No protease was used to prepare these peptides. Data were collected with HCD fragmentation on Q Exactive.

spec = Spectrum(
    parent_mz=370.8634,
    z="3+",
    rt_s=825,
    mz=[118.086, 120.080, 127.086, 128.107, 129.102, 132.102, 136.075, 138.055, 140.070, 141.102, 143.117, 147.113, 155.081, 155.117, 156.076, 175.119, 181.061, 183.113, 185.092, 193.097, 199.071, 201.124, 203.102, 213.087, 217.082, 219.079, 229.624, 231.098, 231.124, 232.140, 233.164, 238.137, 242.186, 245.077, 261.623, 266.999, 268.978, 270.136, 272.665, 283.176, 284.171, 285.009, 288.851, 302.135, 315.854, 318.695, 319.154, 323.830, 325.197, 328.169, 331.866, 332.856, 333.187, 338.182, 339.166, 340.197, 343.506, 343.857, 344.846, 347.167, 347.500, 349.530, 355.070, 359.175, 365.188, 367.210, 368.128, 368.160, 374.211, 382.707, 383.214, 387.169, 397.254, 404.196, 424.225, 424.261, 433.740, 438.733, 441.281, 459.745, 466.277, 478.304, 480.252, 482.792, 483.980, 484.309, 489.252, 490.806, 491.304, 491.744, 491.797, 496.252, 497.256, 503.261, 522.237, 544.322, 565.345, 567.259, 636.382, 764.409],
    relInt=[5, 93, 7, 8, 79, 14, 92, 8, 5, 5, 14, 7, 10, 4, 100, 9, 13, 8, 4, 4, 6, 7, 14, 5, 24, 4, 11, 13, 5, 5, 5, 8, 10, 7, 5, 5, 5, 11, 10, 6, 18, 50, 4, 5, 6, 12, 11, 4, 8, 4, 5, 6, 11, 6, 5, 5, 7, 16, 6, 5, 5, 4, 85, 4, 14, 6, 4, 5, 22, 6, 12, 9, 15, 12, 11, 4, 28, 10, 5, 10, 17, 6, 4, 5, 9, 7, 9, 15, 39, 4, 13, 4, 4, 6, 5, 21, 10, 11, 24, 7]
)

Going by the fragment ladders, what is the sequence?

The precursor at m/z 370.8634, charge 3+, has a neutral mass of 1109.568 Da.

y fragments, read from the C-terminus, starting with one water and one proton (19.018):
y1 156.076: +137.058 = H
y2 284.171: +128.095 = K
y3 397.254: +113.083 = L/I
y4 544.322: +147.068 = F
y6 764.409: +220.087 = possibly G + Y
Beyond the last y ion, up to the whole peptide (MH+): 346.17 = residues left unassigned

In the b series, reading runs from the N-terminus and begins at a proton (1.007):
b(n) 404.196: +403.189 = residues left unassigned
b(n) 567.259: +163.063 = Y

Across the two ladders, b 404.196 to the complement of y 764.409: 57.02 = G

That gives <gap 346.17>GYFLKH; these steps do not settle the rest. L = Leu or Ile.

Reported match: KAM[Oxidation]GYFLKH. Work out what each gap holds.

346.17 Da is KAM[Oxidation], whose residues add up to 346.167.
Whole peptide: calculated 1109.569 Da, measured 1109.568.

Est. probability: 99%
Assigned peaks: immonium F 120.080 | immonium Y 136.075 | y1 156.076 | b2-17 183.113 | y4^2 272.665 | b3-64 283.176 | y2 284.171 | b4-64 340.197 | precursor-64^3 349.530 | precursor-17^3 365.188 | int(M[Oxidation]GY) 368.128 | int(GYF) 368.160 | y6^2 382.707 | b4-17 387.169 | y3 397.254 | b4 404.196 | int(YFL) 424.225 | y8-64^2 459.745 | y8^2 491.744 | b5-64 503.261 | y4 544.322 | b5 567.259 | y6 764.409